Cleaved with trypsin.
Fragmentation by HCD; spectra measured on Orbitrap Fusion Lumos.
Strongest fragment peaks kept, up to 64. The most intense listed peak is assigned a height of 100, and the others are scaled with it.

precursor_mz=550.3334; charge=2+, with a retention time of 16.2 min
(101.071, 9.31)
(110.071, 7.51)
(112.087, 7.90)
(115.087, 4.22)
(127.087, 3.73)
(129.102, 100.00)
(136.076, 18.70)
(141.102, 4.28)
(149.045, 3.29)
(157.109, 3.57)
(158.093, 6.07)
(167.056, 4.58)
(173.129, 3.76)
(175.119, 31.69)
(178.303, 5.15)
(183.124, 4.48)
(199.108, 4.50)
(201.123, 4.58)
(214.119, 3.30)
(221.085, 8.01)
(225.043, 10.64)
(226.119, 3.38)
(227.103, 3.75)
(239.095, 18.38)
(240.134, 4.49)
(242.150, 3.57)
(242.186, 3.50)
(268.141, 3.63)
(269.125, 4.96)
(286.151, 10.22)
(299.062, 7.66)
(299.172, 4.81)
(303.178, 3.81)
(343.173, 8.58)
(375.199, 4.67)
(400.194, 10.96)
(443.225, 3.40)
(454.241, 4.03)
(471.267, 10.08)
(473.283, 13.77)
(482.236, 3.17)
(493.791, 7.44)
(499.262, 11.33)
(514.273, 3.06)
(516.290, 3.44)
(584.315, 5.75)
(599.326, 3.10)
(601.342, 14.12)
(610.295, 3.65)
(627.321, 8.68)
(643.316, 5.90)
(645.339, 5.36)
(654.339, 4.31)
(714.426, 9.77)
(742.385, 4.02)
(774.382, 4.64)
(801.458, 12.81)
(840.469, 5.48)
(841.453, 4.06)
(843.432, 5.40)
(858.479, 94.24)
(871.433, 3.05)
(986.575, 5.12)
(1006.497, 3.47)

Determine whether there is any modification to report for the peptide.
None to report.

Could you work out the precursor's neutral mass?
With 1.00728 as the proton mass, (m/z − 1.00728) × 2 = 1098.652 Da.

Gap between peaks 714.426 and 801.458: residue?
Observed difference: 87.032. Matching residue: serine (S). Residue mass: 87.032.

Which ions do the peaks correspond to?
y1+ 175.119 | y2+ 303.178 | y4+ 473.283 | y5+ 601.342 | y6+ 714.426 | y7+ 801.458 | y8+ 858.479 | y9+ 986.575 | y9++ 493.791 | b2+ 242.186 | y1-H2O+ 157.109 | y1-NH3+ 158.093 | y2-NH3+ 286.151 | y5-NH3+ 584.315 | y8-H2O+ 840.469 | y8-NH3+ 841.453 | int IQG 299.172 | immonium Q 101.071 | immonium R-NH3 112.087

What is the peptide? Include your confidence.
LKGSIQGIQR 99%
Further peaks fit a co-eluting peptide: RADGVQYTVERAER, 3+, precursor 550.62. Ions: b3+ 343.173 | y3+ 375.199 | b4+ 400.194 | b5+ 499.262 | b6+ 627.321